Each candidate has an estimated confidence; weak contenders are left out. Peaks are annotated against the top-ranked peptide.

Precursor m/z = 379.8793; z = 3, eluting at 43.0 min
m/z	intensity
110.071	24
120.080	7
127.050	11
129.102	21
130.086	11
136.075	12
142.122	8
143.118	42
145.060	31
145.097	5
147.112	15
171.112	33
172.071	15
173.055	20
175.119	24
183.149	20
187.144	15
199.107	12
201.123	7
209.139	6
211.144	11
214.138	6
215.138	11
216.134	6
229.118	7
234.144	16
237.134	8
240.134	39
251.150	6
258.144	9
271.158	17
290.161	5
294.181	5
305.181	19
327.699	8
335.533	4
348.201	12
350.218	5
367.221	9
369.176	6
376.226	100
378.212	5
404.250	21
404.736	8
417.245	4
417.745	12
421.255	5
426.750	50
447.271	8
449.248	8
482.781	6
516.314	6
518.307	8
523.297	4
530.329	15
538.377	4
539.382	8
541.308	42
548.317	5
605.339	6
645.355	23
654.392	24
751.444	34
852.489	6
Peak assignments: y(7)^2 (376.226), y(8)^2 (426.750), int(GI-28) (143.118), y(5) (541.308), y(7) (751.444), int(GI) (171.112), a(2) (145.060), Imm-H (110.071), y(6) (654.392), y(1)-18 (129.102), y(4) (404.250), b(2) (173.055), int(PL-28) (183.149), y(3) (305.181), y(5)^2 (271.158), y(2) (234.144), int(IT-28) (187.144), y(1) (147.112), int(TP) (199.107), int(PLH) (348.201), y(8)-18^2 (417.745), y(1)-17 (130.086), int(IT) (215.138), int(PL) (211.144), a(3) (258.144), y(7)-18^2 (367.221), int(PLHV) (447.271), y(6)^2 (327.699), int(PLHVA) (518.307), int(TPLH) (449.248), int(HV) (237.134), y(2)-18 (216.134), int(LH) (251.150), b(4)-18 (369.176), y(8) (852.489), int(PLHVAS) (605.339), int(HV-28) (209.139), int(LHV) (350.218), int(LHVA) (421.255), y(5)-18 (523.297)
Proposed sequence: N[Deamidated]GITPLHVASK (98%)
PTMs: deamidation on N1
Molecular formula: C50H84N14O16
Calculated monoisotopic mass: 1136.6190 Da
Precursor mass error: -2.5 ppm
Cleavages seen: 9 of 10
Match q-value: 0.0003
From protein: Ankyrin-2 (Ank2, Q8C8R3)
Protein positions: 265-275
Protein's organism: Mus musculus
Precursor neutral mass: 1136.616 Da
Stretches of unproven order: N1-G2

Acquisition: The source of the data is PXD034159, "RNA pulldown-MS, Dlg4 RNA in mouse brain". Species: Mus musculus. Experimental condition: material: brain lysate; extract: RNA pulldown eluate (biotin elution). Proteins were cut into peptides with trypsin. The data come from Q Exactive HF.